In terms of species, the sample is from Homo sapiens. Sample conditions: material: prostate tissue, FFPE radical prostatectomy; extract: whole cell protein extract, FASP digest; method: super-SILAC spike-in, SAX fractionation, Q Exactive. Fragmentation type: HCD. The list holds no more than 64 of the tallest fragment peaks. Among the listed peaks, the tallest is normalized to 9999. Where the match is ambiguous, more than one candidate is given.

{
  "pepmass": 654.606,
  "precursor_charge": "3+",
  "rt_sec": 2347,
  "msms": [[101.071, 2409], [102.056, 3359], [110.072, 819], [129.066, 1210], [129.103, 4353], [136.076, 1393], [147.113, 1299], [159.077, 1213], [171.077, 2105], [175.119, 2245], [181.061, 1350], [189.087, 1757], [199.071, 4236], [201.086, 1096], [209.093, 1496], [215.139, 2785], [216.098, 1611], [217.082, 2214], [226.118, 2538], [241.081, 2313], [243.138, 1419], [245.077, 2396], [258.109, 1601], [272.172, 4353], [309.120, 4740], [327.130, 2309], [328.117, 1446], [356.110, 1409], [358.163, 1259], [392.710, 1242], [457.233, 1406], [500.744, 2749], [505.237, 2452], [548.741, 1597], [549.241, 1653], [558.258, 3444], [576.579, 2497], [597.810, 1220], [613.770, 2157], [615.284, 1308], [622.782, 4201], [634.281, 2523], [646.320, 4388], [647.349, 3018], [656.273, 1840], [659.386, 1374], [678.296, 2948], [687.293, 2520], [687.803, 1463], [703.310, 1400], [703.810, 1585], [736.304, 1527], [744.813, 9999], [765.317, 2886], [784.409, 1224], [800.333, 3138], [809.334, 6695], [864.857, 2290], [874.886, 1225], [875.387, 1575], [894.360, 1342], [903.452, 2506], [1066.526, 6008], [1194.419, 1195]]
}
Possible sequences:
- ESQEDEEDSEHGTSLNR, probability 0.99
Chemical formula: C75H116N24O38
Monoisotopic mass: 1960.7882 Da
Measured neutral mass: 1960.796 Da
Order not shown by the fragments: E1-S2, G12-N16
Annotation: imm Q 101.071, a1 102.056, imm H 110.072, int. GT 159.077, y1 175.119, a2 189.087, b2-H2O 199.071, int. SQ 216.098, b2 217.082, int. ED 245.077, int. QE 258.109, b3-H2O 327.130, b3-NH3 328.117, y7 2+ 392.710, y8 2+ 457.233, y9 2+ 500.744, y10 2+ 558.258, y11-H2O 2+ 613.770, y11 2+ 622.782, y6 647.349, y12-H2O 2+ 678.296, y12 2+ 687.293, y13-NH3 2+ 736.304, y13 2+ 744.813, y7 784.409, y14-H2O 2+ 800.333, y14 2+ 809.334, y15-NH3 2+ 864.857, b16 2+ 894.360